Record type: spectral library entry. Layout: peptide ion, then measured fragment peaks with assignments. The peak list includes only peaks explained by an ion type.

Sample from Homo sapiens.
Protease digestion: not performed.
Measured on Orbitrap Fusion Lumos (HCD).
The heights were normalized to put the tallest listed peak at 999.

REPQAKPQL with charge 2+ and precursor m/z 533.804
198.124 22 internal PQ-CO
200.140 11 internal AK
226.119 237 internal PQ
227.103 14 internal EP
242.150 27 y2-H2O
243.134 21 y2-NH3
260.160 47 y2
269.124 22 b2-NH3
286.151 84 b2
339.202 14 y3-H2O
340.187 99 y3-NH3
357.213 529 y3
404.227 113 b7++
425.250 21 internal PQAK
459.743 234 b8-NH3++
468.256 75 b8++
483.270 11 a4
485.308 33 y4
511.262 52 b4
524.794 21 precursor-H2O++
525.292 129 precursor-NH3++
554.305 59 a5
565.274 14 b5-NH3
582.300 166 b5
693.371 62 b6-NH3
710.395 999 b6
781.457 45 y7
910.504 12 y8
Estimated confidence: 0.99

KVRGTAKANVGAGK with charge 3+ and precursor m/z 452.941
129.102 999 y1-H2O
130.086 152 y1-NH3
147.113 187 y1
186.087 46 internal GAG
186.124 178 y2-H2O
204.134 128 y2
271.141 33 internal NVG
275.171 66 y3
307.192 42 b6++
332.193 244 y4
362.727 59 b7-NH3++
371.240 114 b7++
397.754 156 b8-H2O++
406.758 167 b8++
431.259 166 y5
446.938 159 precursor-H2O+++
447.266 328 precursor-NH3+++
455.270 47 b9-NH3++
513.313 40 b10++
545.305 226 y6
568.832 73 b12-NH3++
577.342 59 b12++
585.383 82 a6
596.352 61 b6-NH3
605.857 94 b13++
606.350 63 y13-NH3++
613.378 212 b6
614.861 127 y13++
616.342 328 y7
741.475 93 b7
Estimated confidence: 0.99

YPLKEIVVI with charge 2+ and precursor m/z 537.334
132.102 344 y1
136.076 256 immonium Y
231.170 306 y2
233.128 339 a2
261.123 239 b2
339.238 37 internal PLK
374.207 41 b3
422.252 139 b7++
455.803 76 y8++
468.281 29 internal PLKE
470.297 39 internal KEIV
581.365 39 internal PLKEI
613.333 43 b5-H2O
631.345 53 b5
680.435 150 internal PLKEIV
682.450 29 y6-H2O
716.434 43 a6
744.429 281 b6
813.540 33 y7
815.501 94 a7
825.485 30 b7-H2O
843.497 999 b7
910.601 47 y8
914.565 37 a8
942.567 381 b8
Estimated confidence: 0.99

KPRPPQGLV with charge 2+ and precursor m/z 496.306
118.086 68 y1
226.155 73 b2
231.170 91 y2
344.200 57 b6-NH3++
352.714 78 b6++
372.711 50 b7-NH3++
380.194 60 internal PPQG
381.225 243 b7++
382.255 73 b3
428.761 41 b8-H2O++
429.254 106 b8-NH3++
432.258 57 y8++
437.766 508 b8++
487.793 327 precursor-NH3++
610.357 237 y6
633.349 81 internal PRPPQG
704.421 141 b6
744.416 53 b7-NH3
761.441 305 b7
766.455 72 y7
857.503 53 b8-NH3
863.510 999 y8
874.523 158 b8
Estimated confidence: 0.99